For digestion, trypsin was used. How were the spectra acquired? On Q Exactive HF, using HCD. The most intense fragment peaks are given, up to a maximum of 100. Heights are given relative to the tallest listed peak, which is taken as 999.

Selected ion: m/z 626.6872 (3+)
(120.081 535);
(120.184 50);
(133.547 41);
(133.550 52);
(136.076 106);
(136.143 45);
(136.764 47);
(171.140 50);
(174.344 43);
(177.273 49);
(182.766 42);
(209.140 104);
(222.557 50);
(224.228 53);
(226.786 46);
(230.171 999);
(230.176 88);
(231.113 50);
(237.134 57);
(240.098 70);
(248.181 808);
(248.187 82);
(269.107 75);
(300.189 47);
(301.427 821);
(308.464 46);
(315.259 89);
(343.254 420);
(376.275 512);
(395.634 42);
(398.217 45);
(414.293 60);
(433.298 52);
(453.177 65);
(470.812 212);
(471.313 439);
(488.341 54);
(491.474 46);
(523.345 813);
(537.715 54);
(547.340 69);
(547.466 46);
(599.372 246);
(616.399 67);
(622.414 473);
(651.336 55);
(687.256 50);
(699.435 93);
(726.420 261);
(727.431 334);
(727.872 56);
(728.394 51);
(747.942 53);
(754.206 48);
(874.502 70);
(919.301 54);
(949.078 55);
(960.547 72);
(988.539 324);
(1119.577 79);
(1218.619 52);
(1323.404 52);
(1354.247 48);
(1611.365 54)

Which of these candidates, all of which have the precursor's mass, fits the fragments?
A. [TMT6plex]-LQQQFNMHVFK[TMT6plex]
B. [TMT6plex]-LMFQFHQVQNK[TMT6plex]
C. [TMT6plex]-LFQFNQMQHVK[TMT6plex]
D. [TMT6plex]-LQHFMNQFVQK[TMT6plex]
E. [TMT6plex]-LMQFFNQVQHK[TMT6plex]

Candidate A.

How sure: confident
Annotation: immonium F at 120.081 | internal HV-CO at 209.140 | tag ion at 230.171 | internal HV at 237.134 | internal MH at 269.107 | a1+ at 315.259 | b1+ at 343.254 | y1+ at 376.275 | b2+ at 471.313 | y2+ at 523.345 | b3+ at 599.372 | y3+ at 622.414 | a4+ at 699.435 | b4+ at 727.431 | b5+ at 874.502 | a6+ at 960.547 | b6+ at 988.539 | b7+ at 1119.577